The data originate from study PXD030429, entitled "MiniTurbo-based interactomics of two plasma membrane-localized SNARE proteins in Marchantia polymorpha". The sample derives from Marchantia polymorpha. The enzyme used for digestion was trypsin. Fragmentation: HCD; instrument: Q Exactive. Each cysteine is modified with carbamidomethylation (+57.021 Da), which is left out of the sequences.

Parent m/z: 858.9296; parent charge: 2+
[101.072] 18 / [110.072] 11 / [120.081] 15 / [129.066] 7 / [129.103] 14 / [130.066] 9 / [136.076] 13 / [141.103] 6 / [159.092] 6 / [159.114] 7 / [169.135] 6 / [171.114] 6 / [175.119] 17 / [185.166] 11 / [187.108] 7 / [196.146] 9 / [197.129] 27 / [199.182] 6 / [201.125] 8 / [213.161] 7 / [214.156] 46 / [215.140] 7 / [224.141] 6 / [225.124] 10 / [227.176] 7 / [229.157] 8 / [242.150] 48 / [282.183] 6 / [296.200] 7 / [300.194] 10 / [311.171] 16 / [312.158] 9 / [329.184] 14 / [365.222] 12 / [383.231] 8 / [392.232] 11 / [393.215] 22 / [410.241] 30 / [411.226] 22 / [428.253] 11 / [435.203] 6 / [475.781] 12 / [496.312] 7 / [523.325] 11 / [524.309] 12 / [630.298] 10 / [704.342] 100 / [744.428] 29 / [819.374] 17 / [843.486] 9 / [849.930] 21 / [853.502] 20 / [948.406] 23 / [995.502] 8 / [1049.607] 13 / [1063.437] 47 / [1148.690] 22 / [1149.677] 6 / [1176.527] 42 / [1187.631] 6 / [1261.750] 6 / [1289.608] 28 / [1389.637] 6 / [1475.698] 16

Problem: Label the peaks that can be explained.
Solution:
y1 +R: 175.119
y3 +ME: 435.203
y6 +PAT: 704.342
y7 +D: 819.374
y8 +E: 948.406
y9 +D: 1063.437
y10 +L: 1176.527
y11 +L: 1289.608
y13 +SV: 1475.698
b2 +QL: 242.150
b3 +S: 329.184
b4 +V: 428.253
b2-H2O: 224.141
b2-NH3: 225.124
b3-H2O: 311.171
b3-NH3: 312.158
b4-H2O: 410.241
b4-NH3: 411.226
b5-H2O: 523.325
b5-NH3: 524.309
b9-H2O: 995.502
a1: 101.072
a2: 214.156
precursor-H2O^2+: 849.930
internal SV-CO: 159.114
internal VL-CO: 185.166
internal SV: 187.108
internal LL-CO: 199.182
internal LS: 201.125
internal VL: 213.161
internal LL: 227.176
internal LSV-H2O: 282.183
internal LSV: 300.194

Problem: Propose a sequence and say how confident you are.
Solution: QLSVLLDEDPATMER
Estimated probability: 99%

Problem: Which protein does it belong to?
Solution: Dynamin-type G domain-containing protein (AXG93_3426s1280, A0A176VES3), residues 570 to 584 (shared; other genes: 1).

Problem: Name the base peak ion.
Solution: The ion y6 gives the peak at m/z 704.342; it corresponds to the last 6 residues (PATMER), charge 1+.

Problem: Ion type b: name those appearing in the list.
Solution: b2, b3 and b4.